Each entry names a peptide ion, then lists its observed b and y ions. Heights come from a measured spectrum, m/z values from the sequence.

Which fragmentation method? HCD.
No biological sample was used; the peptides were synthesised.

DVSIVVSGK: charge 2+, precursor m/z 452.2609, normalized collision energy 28
147.113: 1 [y1+], 204.134: 5 [y2+],
215.103: 23 [b2+], 291.166: 18 [y3+],
302.135: 6 [b3+], 390.235: 15 [y4+],
415.219: 1 [b4+], 489.303: 30 [y5+],
602.387: 14 [y6+], 689.419: 100 [y7+]

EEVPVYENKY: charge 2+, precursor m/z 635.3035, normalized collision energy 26
182.081: 3 [y1+], 259.092: 56 [b2+],
310.176: 2 [y2+], 358.161: 14 [b3+],
424.219: 6 [y3+], 456.727: 64 [y7++],
506.261: 11 [y8++], 553.262: 7 [y4+],
554.282: 2 [b5+], 716.325: 22 [y5+],
815.393: 5 [y6+], 912.446: 100 [y7+],
1011.515: 9 [y8+]

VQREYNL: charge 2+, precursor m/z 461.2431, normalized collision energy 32
132.102: 37 [y1+], 228.134: 29 [b2+],
246.145: 10 [y2+], 257.143: 6 [b4++],
338.674: 6 [b5++], 384.235: 15 [b3+],
395.696: 8 [b6++], 513.278: 40 [b4+],
676.341: 64 [b5+], 694.352: 50 [y5+],
790.384: 100 [b6+], 822.410: 59 [y6+]

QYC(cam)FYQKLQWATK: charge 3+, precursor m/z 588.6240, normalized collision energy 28
147.113: 17 [y1+], 248.160: 19 [y2+],
292.129: 22 [b2+], 319.198: 13 [y3+],
373.713: 4 [y6++], 437.761: 23 [y7++],
452.160: 4 [b3+], 501.790: 13 [y8++],
505.277: 25 [y4+], 599.228: 4 [b4+],
633.336: 27 [y5+], 656.856: 100 [y10++],
736.871: 87 [y11++], 746.420: 42 [y6+],
762.292: 3 [b5+], 809.380: 3 [b12++],
818.403: 21 [y12++], 874.515: 26 [y7+],
1002.573: 8 [y8+], 1165.636: 5 [y9+]

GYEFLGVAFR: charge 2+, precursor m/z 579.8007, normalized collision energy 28
175.119: 4 [y1+], 221.092: 41 [b2+],
322.187: 6 [y2+], 331.703: 2 [y6++],
350.135: 28 [b3+], 393.224: 21 [y3+],
492.293: 10 [y4+], 497.203: 10 [b4+],
549.314: 100 [y5+], 610.287: 4 [b5+],
662.398: 43 [y6+], 667.309: 1 [b6+],
809.467: 43 [y7+], 938.509: 23 [y8+]

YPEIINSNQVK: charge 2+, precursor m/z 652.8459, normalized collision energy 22
147.113: 8 [y1+], 246.181: 4 [y2+],
261.123: 17 [b2+], 374.240: 2 [y3+],
390.166: 23 [b3+], 401.725: 1 [y7++],
488.283: 4 [y4+], 503.250: 23 [b4+],
522.788: 5 [y9++], 571.314: 100 [y10++],
575.315: 9 [y5+], 616.334: 14 [b5+],
689.358: 32 [y6+], 730.377: 4 [b6+],
802.442: 42 [y7+], 817.409: 2 [b7+],
915.526: 17 [y8+], 1044.568: 22 [y9+],
1059.510: 4 [b9+], 1141.621: 3 [y10+],
1158.579: 5 [b10+]

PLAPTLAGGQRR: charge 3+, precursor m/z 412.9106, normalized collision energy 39
175.119: 75 [y1+], 211.144: 95 [b2+],
258.654: 2 [y4++], 282.181: 16 [b3+],
287.164: 6 [y5++], 322.683: 13 [y6++],
331.220: 3 [y2+], 379.234: 23 [b4+],
429.749: 26 [y8++], 478.275: 100 [y9++],
513.794: 52 [y10++], 516.300: 2 [y4+],
570.336: 15 [y11++], 573.322: 10 [y5+],
644.359: 13 [y6+], 757.443: 7 [y7+],
858.490: 8 [y8+], 955.543: 3 [y9+]

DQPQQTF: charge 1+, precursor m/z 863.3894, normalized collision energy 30
166.086: 16 [y1+], 244.093: 28 [b2+],
267.134: 6 [y2+], 341.146: 9 [b3+],
395.193: 27 [y3+], 469.204: 10 [b4+],
523.251: 4 [y4+], 597.263: 7 [b5+],
620.304: 100 [y5+]

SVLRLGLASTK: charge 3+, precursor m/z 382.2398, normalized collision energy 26
147.113: 3 [y1+], 187.108: 6 [b2+],
248.160: 2 [y2+], 335.193: 3 [y3+],
406.230: 4 [y4+], 423.264: 5 [y8++],
479.806: 100 [y9++], 529.340: 7 [y10++],
576.335: 1 [y6+], 626.398: 3 [b6+]

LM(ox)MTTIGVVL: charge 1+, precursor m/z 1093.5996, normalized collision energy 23
493.215: 3 [b4+], 500.344: 4 [y5+],
594.263: 14 [b5+], 601.392: 4 [y6+],
707.347: 22 [b6+], 764.368: 21 [b7+],
863.437: 83 [b8+], 962.505: 100 [b9+]

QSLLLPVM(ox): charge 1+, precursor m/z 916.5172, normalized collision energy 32
166.053: 27 [y1+], 216.098: 2 [b2+],
265.122: 13 [y2+], 329.182: 19 [b3+],
362.174: 100 [y3+], 442.266: 11 [b4+],
475.258: 13 [y4+], 555.350: 2 [b5+]

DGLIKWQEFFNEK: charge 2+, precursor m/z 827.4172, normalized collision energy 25
147.113: 15 [y1+], 173.056: 1 [b2+],
276.155: 13 [y2+], 286.140: 100 [b3+],
390.198: 19 [y3+], 399.224: 36 [b4+],
527.319: 7 [b5+], 537.267: 18 [y4+],
628.309: 52 [y9++], 684.335: 24 [y5+],
684.851: 36 [y10++], 689.843: 3 [b11++],
713.398: 21 [b6+], 741.393: 5 [y11++],
754.364: 8 [b12++], 769.904: 98 [y12++],
813.378: 23 [y6+], 841.457: 12 [b7+],
941.436: 34 [y7+], 970.499: 15 [b8+],
1117.568: 12 [b9+], 1127.516: 93 [y8+],
1255.611: 50 [y9+], 1264.636: 11 [b10+],
1368.695: 8 [y10+], 1378.679: 6 [b11+],
1507.722: 11 [b12+]

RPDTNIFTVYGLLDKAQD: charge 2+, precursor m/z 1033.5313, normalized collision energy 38
254.161: 37 [b2+], 262.103: 12 [y2+],
333.140: 9 [y3+], 369.188: 90 [b3+],
461.235: 34 [y4+], 522.777: 14 [b9++],
576.262: 22 [y5+], 584.279: 25 [b5+],
604.309: 11 [b10++], 689.346: 16 [y6+],
697.363: 43 [b6+], 844.431: 42 [b7+],
902.983: 41 [b16++], 945.479: 53 [b8+],
1044.547: 83 [b9+], 1207.611: 34 [b10+],
1264.632: 100 [b11+], 1377.716: 56 [b12+],
1490.800: 25 [b13+], 1605.827: 54 [b14+]